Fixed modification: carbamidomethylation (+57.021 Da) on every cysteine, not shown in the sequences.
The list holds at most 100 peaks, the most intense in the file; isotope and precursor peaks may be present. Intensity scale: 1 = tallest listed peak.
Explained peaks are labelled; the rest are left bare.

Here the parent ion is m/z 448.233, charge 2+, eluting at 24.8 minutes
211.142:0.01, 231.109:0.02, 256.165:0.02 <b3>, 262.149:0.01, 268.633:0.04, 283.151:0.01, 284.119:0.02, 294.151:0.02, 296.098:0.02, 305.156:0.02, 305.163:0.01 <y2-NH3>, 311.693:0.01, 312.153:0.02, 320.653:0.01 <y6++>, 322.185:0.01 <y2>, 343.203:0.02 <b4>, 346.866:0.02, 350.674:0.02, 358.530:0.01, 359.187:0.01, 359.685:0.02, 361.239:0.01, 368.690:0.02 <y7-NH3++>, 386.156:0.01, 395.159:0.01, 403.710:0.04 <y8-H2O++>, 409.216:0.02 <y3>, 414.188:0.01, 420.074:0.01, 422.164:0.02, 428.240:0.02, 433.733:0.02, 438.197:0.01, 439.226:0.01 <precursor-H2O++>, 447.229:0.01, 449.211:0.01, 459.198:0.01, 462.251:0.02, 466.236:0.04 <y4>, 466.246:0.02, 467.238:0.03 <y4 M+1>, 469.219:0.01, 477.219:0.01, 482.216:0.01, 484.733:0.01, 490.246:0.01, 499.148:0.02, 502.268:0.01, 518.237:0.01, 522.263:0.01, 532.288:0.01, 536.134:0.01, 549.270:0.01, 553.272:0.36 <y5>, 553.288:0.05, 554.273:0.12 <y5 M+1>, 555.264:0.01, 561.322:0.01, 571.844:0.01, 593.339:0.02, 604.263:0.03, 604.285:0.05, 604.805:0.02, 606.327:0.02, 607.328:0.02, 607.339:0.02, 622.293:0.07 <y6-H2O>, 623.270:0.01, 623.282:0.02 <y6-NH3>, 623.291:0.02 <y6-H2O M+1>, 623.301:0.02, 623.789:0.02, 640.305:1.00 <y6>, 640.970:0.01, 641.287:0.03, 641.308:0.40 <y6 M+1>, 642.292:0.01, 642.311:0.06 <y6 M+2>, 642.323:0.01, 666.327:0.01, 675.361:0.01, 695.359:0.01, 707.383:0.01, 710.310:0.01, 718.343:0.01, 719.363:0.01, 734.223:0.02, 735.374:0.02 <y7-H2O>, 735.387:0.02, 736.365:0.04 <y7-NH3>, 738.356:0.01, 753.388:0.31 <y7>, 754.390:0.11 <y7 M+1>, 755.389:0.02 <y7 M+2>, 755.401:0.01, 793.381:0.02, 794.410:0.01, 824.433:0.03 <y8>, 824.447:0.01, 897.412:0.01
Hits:
1. AAISSGSFR 0.99
Chemical formula: C38H62N12O13
Theoretical neutral mass: 894.4559 Da
From protein: VWA domain-containing protein (NEF87_000413, A0ABY6HKT9)
Residues: 101-109

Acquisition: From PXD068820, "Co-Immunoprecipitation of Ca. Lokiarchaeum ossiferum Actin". Derived from Candidatus Lokiarchaeum ossiferum. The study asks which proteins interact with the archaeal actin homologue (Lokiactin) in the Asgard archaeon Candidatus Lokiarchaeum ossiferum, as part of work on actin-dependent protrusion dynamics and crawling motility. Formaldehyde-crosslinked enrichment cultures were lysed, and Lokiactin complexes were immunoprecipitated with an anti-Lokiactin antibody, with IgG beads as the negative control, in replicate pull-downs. The sample: material: formaldehyde-crosslinked cell lysate; treatment: anti-Lokiactin antibody pull-down; extract: immunoprecipitation, on-bead digest. The proteins underwent trypsin digestion. What were the spectra measured on? timsTOF HT.